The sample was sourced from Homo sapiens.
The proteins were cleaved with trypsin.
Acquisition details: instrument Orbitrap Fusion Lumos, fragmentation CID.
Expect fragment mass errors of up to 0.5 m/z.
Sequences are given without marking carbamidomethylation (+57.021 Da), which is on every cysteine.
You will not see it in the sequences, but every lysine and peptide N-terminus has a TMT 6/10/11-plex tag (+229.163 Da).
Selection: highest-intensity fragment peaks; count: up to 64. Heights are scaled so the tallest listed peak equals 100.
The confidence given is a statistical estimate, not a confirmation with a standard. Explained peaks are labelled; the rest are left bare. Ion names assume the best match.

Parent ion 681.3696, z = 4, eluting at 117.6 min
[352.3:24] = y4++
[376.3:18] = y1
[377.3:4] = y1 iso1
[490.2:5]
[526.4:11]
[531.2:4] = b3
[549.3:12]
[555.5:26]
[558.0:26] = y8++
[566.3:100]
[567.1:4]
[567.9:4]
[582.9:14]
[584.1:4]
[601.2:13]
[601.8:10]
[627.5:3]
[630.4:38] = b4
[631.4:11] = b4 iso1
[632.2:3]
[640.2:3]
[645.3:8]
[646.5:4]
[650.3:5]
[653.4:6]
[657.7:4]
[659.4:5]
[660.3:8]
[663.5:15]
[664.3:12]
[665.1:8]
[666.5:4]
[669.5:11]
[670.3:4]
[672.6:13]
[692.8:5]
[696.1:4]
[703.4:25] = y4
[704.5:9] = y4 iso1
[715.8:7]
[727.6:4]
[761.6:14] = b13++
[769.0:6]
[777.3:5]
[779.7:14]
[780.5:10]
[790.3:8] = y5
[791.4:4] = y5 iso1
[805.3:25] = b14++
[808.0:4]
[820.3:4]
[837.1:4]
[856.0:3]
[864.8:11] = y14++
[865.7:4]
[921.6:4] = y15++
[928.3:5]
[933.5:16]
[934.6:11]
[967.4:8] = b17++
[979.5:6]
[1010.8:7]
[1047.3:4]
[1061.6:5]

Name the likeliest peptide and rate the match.
ETAVPGPLGIEDISPNLSPDDK 0.99

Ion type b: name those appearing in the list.
b3, b4, b13, b14 and b17.

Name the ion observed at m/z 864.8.
m/z: 864.8 | Ion: y14++ | Description: the last 14 residues (GIEDISPNLSPDDK), charge 2+